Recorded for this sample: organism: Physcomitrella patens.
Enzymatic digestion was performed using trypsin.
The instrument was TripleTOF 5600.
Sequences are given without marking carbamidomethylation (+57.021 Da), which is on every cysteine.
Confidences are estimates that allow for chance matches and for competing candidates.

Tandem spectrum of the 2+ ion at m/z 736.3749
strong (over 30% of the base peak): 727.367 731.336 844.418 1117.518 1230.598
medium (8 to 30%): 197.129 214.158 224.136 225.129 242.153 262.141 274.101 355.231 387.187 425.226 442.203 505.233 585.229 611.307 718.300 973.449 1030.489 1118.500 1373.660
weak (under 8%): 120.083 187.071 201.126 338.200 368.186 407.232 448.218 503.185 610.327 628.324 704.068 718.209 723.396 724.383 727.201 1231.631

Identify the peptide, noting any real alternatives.
QLISGELPEGWDK [firm]

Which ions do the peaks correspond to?
1117.518 is y10 | 731.336 is y6 | 727.367 is prec-H2O++ | 1230.598 is y11 | 844.418 is y7 | 1030.489 is y9 | 224.136 is b2-H2O | 262.141 is y2 | 585.229 is PEGWD internal | 242.153 is b2 | 355.231 is b3 | 505.233 is y4 | 214.158 is a2 | 274.101 is SGE internal | 387.187 is ISGE internal | 611.307 is b6-NH3 | 973.449 is y8 | 610.327 is b6-H2O | 628.324 is b6 | 723.396 is b7-H2O | 724.383 is b7-NH3 | 187.071 is GE internal | 448.218 is y3

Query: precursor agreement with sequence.
The calculated m/z equals 736.3750; accordingly, the error equals -0.1 ppm.

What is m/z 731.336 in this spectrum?
m/z: 731.336 | Ion: y6 | Description: the last 6 residues (PEGWDK), charge 1+